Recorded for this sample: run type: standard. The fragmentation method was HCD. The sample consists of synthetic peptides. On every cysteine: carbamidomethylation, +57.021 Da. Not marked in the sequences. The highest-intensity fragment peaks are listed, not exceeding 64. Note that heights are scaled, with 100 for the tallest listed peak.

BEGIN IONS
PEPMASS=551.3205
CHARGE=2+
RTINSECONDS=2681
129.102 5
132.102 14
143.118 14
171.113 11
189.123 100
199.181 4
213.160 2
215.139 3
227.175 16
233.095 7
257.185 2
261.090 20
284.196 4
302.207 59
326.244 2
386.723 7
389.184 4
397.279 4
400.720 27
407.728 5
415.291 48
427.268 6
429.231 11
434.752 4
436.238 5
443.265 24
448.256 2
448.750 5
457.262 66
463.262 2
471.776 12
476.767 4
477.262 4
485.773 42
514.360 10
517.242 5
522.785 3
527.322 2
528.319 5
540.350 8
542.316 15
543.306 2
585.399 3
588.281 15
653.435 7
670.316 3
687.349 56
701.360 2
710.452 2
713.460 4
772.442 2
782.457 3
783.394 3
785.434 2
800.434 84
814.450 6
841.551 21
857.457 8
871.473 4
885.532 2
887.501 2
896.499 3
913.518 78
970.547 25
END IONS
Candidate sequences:
1. MEKQAVLLGI	99%
PTMs: none; Error: +0.1 ppm; Share of listed intensity explained: 83%
Labelled peaks:
132.102  y1
189.123  y2
302.207  y3
415.291  y4
514.360  y5
585.399  y6
713.460  y7
841.551  y8
261.090  b2
389.184  b3
517.242  b4
588.281  b5
687.349  b6
800.434  b7
400.720  b7^2
913.518  b8
457.262  b8^2
970.547  b9
485.773  b9^2
171.113  y2-18
284.196  y3-18
397.279  y4-18
670.316  b6-17
896.499  b8-17
448.256  b8-18^2
448.750  b8-17^2
476.767  b9-18^2
477.262  b9-17^2
233.095  a2
772.442  a7
542.316  precursor-18^2
199.181  internal LL-28
213.160  internal VL
227.175  internal LL
326.244  internal VLL
427.268  internal KQAV